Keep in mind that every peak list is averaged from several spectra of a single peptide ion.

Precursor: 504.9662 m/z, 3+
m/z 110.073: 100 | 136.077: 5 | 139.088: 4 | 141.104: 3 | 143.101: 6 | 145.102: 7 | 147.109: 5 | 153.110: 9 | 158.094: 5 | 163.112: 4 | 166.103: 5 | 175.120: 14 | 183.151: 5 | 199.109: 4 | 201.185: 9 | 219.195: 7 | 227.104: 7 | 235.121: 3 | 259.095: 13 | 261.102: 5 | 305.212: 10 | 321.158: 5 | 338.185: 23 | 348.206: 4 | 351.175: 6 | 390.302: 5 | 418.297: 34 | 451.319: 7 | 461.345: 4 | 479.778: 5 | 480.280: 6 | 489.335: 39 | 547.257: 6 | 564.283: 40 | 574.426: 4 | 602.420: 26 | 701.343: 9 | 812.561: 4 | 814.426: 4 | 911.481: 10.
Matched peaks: 110.073 is H immonium; 136.077 is Y immonium; 158.094 is y1-NH3; 175.120 is y1; 199.109 is int PE-CO; 227.104 is int PE; 235.121 is int HP; 305.212 is tag ion; 321.158 is y2-NH3; 338.185 is y2; 348.206 is int PLH; 351.175 is y5++; 390.302 is a1; 418.297 is b1; 461.345 is a2; 489.335 is b2; 547.257 is y4-NH3; 564.283 is y4; 574.426 is a3; 602.420 is b3; 701.343 is y5; 812.561 is b5; 814.426 is y6; 911.481 is y7
Suggested sequence: (+304.21)-LALPLHPEYR, confident
Formula: C64[13C]7H113N18[15N]O17
Theoretical neutral mass: 1511.8767 Da
Explained intensity: 79%
Backbone bonds with an ion: 8 of 9
Order not fixed by the main ion series: P7-E8

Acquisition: The biological source of the sample is Escherichia coli. Precursor fragmentation: HCD.